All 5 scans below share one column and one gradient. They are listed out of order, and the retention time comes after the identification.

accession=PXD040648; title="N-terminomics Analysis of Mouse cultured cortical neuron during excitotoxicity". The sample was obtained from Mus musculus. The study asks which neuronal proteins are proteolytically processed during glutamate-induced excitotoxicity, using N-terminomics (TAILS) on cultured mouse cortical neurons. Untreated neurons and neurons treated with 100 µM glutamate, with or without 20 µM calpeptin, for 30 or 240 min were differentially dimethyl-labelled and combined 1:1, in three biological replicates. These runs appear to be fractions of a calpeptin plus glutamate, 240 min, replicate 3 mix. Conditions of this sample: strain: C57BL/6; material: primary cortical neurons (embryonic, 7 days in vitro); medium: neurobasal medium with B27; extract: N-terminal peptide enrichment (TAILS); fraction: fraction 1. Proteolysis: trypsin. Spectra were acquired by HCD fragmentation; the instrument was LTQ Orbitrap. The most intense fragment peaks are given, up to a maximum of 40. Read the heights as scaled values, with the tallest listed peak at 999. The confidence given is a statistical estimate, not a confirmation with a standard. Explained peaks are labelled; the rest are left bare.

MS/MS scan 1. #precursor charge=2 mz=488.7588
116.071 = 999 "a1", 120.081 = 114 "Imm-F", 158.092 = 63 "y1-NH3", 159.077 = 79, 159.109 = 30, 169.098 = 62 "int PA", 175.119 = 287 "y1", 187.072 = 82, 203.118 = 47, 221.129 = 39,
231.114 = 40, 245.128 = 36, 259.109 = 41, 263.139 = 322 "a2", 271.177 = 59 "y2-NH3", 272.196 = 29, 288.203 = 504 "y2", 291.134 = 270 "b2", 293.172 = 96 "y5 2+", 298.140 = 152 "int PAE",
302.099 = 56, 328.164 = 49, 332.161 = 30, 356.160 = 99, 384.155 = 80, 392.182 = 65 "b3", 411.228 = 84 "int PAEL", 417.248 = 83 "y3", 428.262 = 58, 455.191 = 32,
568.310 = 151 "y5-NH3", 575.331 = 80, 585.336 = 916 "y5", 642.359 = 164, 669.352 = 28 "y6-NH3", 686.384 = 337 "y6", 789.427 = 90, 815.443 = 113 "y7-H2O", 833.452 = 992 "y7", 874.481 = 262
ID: [Dimethyl]-DFTPAELR, 90%
Recorded at 71.3 min

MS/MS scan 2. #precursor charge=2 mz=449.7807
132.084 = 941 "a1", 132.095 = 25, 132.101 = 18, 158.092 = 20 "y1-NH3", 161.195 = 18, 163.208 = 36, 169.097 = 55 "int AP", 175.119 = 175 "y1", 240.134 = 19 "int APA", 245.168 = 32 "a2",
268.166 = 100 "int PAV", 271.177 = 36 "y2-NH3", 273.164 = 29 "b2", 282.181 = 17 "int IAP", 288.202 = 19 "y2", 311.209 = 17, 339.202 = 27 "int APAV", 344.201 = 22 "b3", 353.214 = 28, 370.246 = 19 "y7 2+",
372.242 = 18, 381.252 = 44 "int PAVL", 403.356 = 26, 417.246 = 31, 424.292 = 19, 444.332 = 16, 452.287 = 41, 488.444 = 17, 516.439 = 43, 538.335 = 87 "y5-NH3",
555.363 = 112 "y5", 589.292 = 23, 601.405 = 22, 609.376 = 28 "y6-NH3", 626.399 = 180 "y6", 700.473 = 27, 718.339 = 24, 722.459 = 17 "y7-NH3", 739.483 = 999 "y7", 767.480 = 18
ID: [Dimethyl]-MIAPAVLR, 90%
Recorded at 64.1 min

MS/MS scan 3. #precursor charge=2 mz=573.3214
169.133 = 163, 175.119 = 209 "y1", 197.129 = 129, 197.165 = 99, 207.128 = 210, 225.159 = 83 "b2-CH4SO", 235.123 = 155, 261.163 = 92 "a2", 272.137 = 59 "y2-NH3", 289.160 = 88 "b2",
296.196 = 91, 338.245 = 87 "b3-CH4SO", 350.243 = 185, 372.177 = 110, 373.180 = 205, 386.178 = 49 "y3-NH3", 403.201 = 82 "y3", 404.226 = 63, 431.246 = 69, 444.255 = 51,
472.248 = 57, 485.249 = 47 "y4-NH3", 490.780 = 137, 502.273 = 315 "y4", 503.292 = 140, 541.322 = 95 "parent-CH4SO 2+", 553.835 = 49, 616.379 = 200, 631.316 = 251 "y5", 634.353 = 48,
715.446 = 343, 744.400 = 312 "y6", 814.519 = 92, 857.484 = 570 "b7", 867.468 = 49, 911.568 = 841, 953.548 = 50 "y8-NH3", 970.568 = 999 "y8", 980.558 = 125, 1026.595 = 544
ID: [Dimethyl]-M[Oxidation]ILLEVNNR, 90%
Recorded at 61.9 min

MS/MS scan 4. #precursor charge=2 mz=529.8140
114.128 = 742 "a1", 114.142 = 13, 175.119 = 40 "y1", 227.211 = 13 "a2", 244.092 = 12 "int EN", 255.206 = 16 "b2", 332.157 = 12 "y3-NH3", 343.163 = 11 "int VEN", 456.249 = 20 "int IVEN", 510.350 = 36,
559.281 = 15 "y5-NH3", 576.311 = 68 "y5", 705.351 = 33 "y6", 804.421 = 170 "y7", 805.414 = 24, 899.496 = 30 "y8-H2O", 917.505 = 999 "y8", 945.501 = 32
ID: [Dimethyl]-LIVENLSSR, 90%
Recorded at 58.8 min

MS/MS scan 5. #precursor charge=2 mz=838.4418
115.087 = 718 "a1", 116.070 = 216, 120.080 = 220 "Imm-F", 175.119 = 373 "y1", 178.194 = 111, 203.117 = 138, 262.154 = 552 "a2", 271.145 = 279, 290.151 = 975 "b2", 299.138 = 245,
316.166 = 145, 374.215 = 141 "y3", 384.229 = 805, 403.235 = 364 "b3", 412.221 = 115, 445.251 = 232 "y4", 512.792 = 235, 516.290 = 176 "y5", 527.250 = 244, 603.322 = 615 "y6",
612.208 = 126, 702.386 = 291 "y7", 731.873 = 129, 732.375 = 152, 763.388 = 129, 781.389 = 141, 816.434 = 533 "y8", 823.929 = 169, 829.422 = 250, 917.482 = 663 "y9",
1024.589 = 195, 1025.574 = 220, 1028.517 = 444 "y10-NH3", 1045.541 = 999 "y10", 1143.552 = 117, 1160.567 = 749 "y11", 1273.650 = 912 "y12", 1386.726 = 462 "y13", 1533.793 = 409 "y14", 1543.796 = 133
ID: [Dimethyl]-NFILDQTNVSAAAQR, 90%
Recorded at 78.9 min